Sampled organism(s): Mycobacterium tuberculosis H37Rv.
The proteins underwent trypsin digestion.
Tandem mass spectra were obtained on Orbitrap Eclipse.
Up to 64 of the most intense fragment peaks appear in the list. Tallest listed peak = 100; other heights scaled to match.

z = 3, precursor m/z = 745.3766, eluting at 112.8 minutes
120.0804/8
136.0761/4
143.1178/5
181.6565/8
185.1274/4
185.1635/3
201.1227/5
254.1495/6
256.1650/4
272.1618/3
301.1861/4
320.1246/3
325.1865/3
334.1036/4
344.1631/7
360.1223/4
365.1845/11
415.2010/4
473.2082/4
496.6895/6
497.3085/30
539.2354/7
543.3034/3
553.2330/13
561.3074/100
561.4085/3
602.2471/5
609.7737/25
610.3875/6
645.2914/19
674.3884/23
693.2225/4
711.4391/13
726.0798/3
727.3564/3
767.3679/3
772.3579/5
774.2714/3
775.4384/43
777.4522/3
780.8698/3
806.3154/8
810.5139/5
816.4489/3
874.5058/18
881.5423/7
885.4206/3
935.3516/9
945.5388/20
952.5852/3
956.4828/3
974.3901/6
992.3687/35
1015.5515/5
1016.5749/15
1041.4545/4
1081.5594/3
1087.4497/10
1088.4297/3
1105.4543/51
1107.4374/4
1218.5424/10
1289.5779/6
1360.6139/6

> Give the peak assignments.
365.1845	y3
561.3074	y5
674.3884	y6
775.4384	y7
874.5058	y8
945.5388	y9
1016.5749	y10
334.1036	b3
693.2225	b6
806.3154	b7
935.3516	b8
992.3687	b9
1105.4543	b10
1218.5424	b11
1289.5779	b12
1360.6139	b13
201.1227	y2-NH3
301.1861	y3-CH4SO
497.3085	y5-CH4SO
711.4391	y7-CH4SO
810.5139	y8-CH4SO
881.5423	y9-CH4SO
952.5852	y10-CH4SO
1041.4545	b10-CH4SO
1087.4497	b10-H2O
185.1274	int IA
254.1495	int AVT-H2O
256.1650	int IAA
272.1618	int AVT
344.1631	int PVM[Oxidation]
360.1223	int PDM[Oxidation]
415.2010	int PVM[Oxidation]A
473.2082	int PDM[Oxidation]I
602.2471	int PDM[Oxidation]IE

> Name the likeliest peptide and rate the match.
MSDPDM[Oxidation]IEGIIAAVTIPVM[Oxidation]AK
Match probability: 85%
Alternative assignments: M[Oxidation]SDPDMIEGIIAAVTIPVM[Oxidation]AK (prob. 10%)

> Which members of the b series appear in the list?
b3, b6, b7, b8, b9, b10, b11, b12 and b13.

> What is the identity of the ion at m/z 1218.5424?
The ion b11 accounts for m/z 1218.5424: the first 11 residues (MSDPDMIEGII), charge 1+.

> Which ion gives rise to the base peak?
m/z 561.3074 is assigned as y5, that is, the last 5 residues (PVMAK), charge 1+.